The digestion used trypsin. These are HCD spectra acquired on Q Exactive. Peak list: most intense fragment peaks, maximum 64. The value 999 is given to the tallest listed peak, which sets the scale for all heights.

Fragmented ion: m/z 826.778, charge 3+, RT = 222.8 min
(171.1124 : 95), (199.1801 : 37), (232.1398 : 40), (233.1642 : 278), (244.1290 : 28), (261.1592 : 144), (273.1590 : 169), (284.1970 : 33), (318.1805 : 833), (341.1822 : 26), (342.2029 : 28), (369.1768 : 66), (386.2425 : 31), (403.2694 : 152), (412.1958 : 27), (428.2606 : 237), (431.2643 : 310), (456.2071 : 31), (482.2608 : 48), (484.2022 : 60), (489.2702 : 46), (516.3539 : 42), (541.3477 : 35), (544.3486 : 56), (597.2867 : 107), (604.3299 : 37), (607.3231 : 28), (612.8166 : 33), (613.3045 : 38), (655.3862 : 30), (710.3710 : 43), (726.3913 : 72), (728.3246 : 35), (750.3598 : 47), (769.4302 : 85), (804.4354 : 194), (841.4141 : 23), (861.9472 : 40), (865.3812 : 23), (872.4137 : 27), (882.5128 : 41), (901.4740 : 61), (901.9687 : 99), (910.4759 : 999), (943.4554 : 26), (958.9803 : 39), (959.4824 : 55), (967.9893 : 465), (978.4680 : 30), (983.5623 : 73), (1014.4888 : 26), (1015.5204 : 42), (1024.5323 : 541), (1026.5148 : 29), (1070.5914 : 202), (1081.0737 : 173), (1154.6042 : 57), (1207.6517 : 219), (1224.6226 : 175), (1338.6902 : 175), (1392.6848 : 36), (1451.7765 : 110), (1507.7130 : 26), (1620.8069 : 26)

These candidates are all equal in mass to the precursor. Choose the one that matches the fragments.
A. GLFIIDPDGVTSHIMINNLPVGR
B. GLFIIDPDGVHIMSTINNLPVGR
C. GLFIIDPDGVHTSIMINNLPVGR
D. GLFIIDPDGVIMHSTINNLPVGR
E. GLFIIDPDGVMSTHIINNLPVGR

Candidate D, GLFIIDPDGVIMHSTINNLPVGR.

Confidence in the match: confident
Ion assignments:
232.1398,y2
428.2606,y4
541.3477,y5
655.3862,y6
769.4302,y7
882.5128,y8
983.5623,y9
1070.5914,y10
1207.6517,y11
604.3299,y11^2+
1338.6902,y12
1451.7765,y13
726.3913,y13^2+
804.4354,y15^2+
861.9472,y16^2+
910.4759,y17^2+
967.9893,y18^2+
1024.5323,y19^2+
1081.0737,y20^2+
1154.6042,y21^2+
171.1124,b2
318.1805,b3
431.2643,b4
544.3486,b5
901.4740,y17-18^2+
901.9687,y17-17^2+
958.9803,y18-18^2+
959.4824,y18-17^2+
1015.5204,y19-18^2+
403.2694,a4
516.3539,a5
233.1642,LF-28 internal
261.1592,LF internal
342.2029,IID internal
369.1768,PDGV internal
482.2608,PDGVI internal
489.2702,FIID internal
613.3045,PDGVIM internal